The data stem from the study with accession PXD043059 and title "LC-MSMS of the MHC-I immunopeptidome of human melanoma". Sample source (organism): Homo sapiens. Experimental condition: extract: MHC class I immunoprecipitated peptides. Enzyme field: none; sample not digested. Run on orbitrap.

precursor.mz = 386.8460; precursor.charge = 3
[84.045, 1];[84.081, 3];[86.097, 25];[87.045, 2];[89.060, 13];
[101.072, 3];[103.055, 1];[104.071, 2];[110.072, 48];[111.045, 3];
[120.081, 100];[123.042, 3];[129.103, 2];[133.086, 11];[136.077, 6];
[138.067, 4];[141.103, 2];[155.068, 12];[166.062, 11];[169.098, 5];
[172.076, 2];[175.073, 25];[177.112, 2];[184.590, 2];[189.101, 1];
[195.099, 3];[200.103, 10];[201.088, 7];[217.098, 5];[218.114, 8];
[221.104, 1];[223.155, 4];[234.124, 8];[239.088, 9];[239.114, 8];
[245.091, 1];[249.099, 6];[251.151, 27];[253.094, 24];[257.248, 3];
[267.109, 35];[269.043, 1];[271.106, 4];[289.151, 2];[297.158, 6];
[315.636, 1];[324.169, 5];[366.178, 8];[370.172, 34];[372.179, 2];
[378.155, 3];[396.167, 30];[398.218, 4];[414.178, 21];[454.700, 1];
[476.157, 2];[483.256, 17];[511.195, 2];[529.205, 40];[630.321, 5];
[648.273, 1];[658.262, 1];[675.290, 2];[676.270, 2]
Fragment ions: 370.172 y3 +HDV, 483.256 y4 +I, 630.321 y5 +F, 267.109 b2 +HE, 414.178 b3 +F, 529.205 b4 +D, 676.270 b5 +F, 249.099 b2-H2O, 396.167 b3-H2O, 511.195 b4-H2O, 658.262 b5-H2O, 239.114 a2, 223.155 int(IH-CO), 251.151 int(IH), 253.094 int(HD), 366.178 int(IHD), 398.218 int(FIH), 84.045 E-H2O immonium, 86.097 L/I immonium, 110.072 H immonium, 120.081 F immonium
Putative peptide: HEFDFIHDV
Chance of being right: 99%
Modified residues: none; Elemental formula: C54H71N13O16; Calculated mass: 1157.5142 Da; Mass error: +1.7 ppm; Intensity explained: 68%; Species: Homo sapiens; Neutral mass: 1157.516 Da; Residues the ladder does not order: H1-E2, H7-V9